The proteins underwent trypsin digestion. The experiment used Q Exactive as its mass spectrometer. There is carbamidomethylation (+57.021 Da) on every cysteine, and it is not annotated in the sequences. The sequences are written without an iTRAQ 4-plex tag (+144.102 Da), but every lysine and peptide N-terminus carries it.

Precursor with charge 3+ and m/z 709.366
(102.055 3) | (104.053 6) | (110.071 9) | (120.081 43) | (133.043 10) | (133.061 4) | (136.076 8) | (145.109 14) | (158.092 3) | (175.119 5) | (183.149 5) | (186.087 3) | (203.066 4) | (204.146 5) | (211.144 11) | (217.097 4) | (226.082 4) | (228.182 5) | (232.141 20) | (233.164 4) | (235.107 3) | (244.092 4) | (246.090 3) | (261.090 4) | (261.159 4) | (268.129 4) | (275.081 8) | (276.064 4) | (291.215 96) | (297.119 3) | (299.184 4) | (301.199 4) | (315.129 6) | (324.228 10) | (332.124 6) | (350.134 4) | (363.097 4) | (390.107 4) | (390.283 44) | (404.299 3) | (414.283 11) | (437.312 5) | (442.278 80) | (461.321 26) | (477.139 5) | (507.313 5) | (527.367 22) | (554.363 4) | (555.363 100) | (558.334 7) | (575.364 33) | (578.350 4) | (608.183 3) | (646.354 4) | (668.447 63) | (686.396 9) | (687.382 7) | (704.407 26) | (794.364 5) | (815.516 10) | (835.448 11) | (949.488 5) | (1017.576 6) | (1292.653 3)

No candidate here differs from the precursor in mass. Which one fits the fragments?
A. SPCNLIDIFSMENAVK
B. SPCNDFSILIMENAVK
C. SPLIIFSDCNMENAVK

Option C: SPLIIFSDCNMENAVK. Per candidate, the matched b and y ions number 7 for A, 7 for B and 13 for C.

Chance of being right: 99%
Annotation: b4 555.363, y1 291.215, b3 442.278, b5 668.447, y2 390.283, immonium F 120.081, y4 575.364, y5 704.407, y3 461.321, a4 527.367, b1 232.141, intact tag 145.109, int. PL 211.144, a3 414.283, y6 835.448, b6 815.516, immonium C(cam) 133.043, int. PLI 324.228, y5-H2O 686.396, int. CN 275.081, y4-NH3 558.334, y5-NH3 687.382, immonium M 104.053, b8 1017.576, int. FSD-H2O 332.124, int. ENA 315.129, int. PL-CO 183.149, a1 204.146, y7 949.488, int. PLII 437.312, int. SDCN 477.139, int. FSD 350.134, int. DC 276.064, int. IF 261.159, int. SD 203.066, int. DCN 390.107, int. ME 261.090, int. SDC 363.097, int. EN 244.092, a2 301.199, int. IF-CO 233.164, int. EN-H2O 226.082, int. FS-H2O 217.097, int. NA 186.087, int. NM 246.090, int. NA-CO 158.092, int. FS 235.107, immonium E 102.055, int. ENA-H2O 297.119